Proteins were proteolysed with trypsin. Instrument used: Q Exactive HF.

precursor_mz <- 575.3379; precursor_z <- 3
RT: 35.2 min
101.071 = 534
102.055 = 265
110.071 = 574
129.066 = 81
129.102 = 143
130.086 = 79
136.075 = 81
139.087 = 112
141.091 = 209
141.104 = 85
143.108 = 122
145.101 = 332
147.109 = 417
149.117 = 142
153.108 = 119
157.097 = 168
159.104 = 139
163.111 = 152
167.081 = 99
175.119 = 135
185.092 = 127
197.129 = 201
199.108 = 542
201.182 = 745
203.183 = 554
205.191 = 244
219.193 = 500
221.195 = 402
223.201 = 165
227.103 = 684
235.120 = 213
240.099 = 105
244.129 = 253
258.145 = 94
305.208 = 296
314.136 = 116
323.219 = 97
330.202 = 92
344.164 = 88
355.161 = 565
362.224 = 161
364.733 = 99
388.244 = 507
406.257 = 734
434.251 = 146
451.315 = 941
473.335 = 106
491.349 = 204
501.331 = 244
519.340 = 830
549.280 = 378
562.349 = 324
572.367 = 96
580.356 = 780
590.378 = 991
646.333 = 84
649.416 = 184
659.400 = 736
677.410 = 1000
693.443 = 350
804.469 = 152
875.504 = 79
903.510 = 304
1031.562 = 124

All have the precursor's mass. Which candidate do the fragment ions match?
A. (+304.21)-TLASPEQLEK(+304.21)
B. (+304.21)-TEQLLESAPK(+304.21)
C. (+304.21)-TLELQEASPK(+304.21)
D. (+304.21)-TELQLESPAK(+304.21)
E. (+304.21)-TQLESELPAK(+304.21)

(A)
Matched b and y ions by option: 9 for A, 2 for B, 3 for C, 2 for D and 2 for E.

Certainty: 99%
Peak labels:
* 451.315 = y1
* 580.356 = y2
* 693.443 = y3
* 406.257 = b1
* 519.340 = b2
* 590.378 = b3
* 677.410 = b4
* 903.510 = b6
* 1031.562 = b7
* 562.349 = y2-18
* 804.469 = y4-17
* 501.331 = b2-18
* 572.367 = b3-18
* 659.400 = b4-18
* 491.349 = a2
* 649.416 = a4
* 875.504 = a6
* 355.161 = int. PEQ
* 101.071 = imm. Q
* 102.055 = imm. E
* 305.208 = tag ion